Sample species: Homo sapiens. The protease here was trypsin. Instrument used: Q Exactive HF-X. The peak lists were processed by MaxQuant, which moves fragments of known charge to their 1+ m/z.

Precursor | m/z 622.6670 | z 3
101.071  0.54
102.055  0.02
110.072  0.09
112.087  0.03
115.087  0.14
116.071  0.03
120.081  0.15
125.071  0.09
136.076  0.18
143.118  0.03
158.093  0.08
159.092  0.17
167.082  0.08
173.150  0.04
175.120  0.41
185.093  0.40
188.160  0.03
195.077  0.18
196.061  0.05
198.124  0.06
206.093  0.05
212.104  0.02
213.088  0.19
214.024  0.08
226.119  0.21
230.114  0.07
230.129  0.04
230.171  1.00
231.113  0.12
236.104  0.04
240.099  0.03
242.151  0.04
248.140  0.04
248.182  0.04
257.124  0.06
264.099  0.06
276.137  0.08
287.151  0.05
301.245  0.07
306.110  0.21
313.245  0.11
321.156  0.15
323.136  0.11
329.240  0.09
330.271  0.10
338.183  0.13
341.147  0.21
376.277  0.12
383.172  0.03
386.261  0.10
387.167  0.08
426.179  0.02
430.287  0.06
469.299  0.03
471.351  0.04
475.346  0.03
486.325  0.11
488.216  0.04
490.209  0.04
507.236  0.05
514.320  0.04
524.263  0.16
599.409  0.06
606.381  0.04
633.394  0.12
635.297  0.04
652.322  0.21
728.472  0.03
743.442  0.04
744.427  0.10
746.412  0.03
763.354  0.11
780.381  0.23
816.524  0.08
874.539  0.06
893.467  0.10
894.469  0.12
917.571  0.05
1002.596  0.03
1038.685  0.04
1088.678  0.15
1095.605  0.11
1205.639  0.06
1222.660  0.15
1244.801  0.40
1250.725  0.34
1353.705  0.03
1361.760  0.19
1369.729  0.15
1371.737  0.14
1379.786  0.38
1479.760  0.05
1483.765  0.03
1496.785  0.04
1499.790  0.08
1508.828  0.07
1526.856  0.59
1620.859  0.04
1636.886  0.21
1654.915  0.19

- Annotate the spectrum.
  175.120  y1 +R
338.183  y2 +Y
524.263  y3 +W
652.322  y4 +Q
780.381  y5 +Q
893.467  y6 +L
1250.725  y7 +K[+229.1629]
213.088  b2 +DP
341.147  b3 +Q
488.216  b4 +F
158.093  y1-NH3
321.156  y2-NH3
507.236  y3-NH3
635.297  y4-NH3
763.354  y5-NH3
1361.760  y8-NH3
1508.828  y9-NH3
1636.886  y10-NH3
195.077  b2-H2O
323.136  b3-H2O
185.093  a2
599.409  int QK[+229.1629]L
633.394  int FQK[+229.1629]
101.071  Q immonium
112.087  R-NH3 immonium
120.081  F immonium
136.076  Y immonium
159.092  W immonium
230.171  cleaved tag

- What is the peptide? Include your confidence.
  DPQFQK[+229.1629]LQQWYR
Certainty: 99%

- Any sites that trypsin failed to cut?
  Total missed: 1 (after K6).

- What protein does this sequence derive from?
  Glucose-6-phosphate isomerase (GPI, P06744), residues 7 to 18.

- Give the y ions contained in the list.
  y1, y2, y3, y4, y5, y6 and y7.